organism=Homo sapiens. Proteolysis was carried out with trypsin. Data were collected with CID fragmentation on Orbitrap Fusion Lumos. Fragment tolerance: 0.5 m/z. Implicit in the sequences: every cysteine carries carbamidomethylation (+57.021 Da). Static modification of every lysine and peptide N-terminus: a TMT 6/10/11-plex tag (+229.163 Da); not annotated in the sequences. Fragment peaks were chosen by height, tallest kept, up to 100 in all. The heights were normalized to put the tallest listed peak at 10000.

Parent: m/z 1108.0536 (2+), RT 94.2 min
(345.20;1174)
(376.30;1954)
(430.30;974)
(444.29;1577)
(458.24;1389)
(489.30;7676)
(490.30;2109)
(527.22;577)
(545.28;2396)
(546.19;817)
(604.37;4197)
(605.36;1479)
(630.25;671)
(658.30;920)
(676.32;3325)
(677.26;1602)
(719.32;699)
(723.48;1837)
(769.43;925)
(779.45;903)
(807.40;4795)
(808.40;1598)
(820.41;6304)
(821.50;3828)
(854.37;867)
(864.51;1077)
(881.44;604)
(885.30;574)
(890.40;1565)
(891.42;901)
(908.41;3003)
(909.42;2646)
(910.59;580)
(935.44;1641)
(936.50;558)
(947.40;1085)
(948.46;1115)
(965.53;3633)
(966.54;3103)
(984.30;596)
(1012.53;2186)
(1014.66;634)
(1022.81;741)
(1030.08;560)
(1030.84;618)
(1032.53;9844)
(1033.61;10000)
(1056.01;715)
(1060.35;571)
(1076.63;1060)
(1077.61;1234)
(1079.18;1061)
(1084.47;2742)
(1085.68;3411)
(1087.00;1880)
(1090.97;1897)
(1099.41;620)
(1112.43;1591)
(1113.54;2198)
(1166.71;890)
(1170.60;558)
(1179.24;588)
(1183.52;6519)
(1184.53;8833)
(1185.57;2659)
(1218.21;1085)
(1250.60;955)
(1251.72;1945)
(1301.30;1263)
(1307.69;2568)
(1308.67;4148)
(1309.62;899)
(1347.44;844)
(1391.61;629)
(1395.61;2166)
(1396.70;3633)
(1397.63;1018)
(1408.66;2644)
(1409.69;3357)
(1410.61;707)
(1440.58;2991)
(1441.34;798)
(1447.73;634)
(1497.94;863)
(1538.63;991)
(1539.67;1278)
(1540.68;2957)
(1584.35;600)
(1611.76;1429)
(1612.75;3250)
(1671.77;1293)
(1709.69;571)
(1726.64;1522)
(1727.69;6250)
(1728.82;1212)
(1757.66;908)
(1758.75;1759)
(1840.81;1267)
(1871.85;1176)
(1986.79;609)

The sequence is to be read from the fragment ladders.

A precursor at m/z 1108.0536 with charge 2+ means a neutral mass of 2214.093 Da.

From a start of water plus a proton (19.018), the y ions read from the C-terminal end:
y1 376.30: +357.28 = K(+229.16)
y2 489.30: +113.00 = L/I
y3 604.37: +115.07 = D
y4 719.32: +114.95 = D
y5 820.41: +101.09 = T
y6 935.44: +115.03 = D
y7 1032.53: +97.09 = P
y9 1250.60: +218.07 = a gap that may be A + F, or A + M(+15.99), or M + S (this step gives no order)
y10 1307.69: +57.09 = G
y11 1408.66: +100.97 = T
y12 1539.67: +131.01 = M
y14 1757.66: +217.99 = a gap that may be A + F, or A + M(+15.99), or M + S (this step gives no order)
The whole peptide (MH+) lies 457.44 above the last y ion, matching a gap that may be D + L/I, or E + V, or M + P, or N + N, after taking off the terminal +229.16 (this step gives no order)

b series from the N-terminal end, starting value H+ (1.007):
b1 345.20: +344.19 = D with the terminal +229.16
b2 458.24: +113.04 = L/I
b3 545.28: +87.04 = S
b4 676.32: +131.04 = M
b5 807.40: +131.08 = M
b6 908.41: +101.01 = T
b7 965.53: +57.12 = G
b8 1112.43: +146.90 = F
b9 1183.52: +71.09 = A
b11 1395.61: +212.09 = a gap that may be D + P, or L/I + V (this step gives no order)
b13 1611.76: +216.15 = a gap that may be D + T, or E + S (this step gives no order)
b14 1726.64: +114.88 = D
From the final b ion to the whole peptide (MH+ minus water): 470.45 = a gap that may be K(+229.16) + L/I (this step gives no order)

Result: DISMMTGFAPDTDDLK, 2214.095 Da (calculated). The mass differences alone cannot distinguish L from I.

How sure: 99%
Annotation: [(376.30, "y1"), (489.30, "y2"), (604.37, "y3"), (719.32, "y4"), (820.41, "y5"), (935.44, "y6"), (1032.53, "y7"), (1250.60, "y9"), (1307.69, "y10"), (1408.66, "y11"), (1539.67, "y12"), (1757.66, "y14"), (345.20, "b1"), (458.24, "b2"), (545.28, "b3"), (676.32, "b4"), (807.40, "b5"), (908.41, "b6"), (965.53, "b7"), (1112.43, "b8"), (1183.52, "b9"), (1395.61, "b11"), (1611.76, "b13"), (1726.64, "b14"), (1391.61, "y11-NH3"), (527.22, "b3-H2O"), (658.30, "b4-H2O"), (890.40, "b6-H2O"), (947.40, "b7-H2O"), (1709.69, "b14-NH3"), (430.30, "a2"), (779.45, "a5"), (1084.47, "a8"), (490.30, "y2 isotope"), (546.19, "b3 isotope"), (605.36, "y3 isotope"), (677.26, "b4 isotope"), (808.40, "b5 isotope"), (821.50, "y5 isotope"), (891.42, "b6-H2O isotope"), (936.50, "y6 isotope")]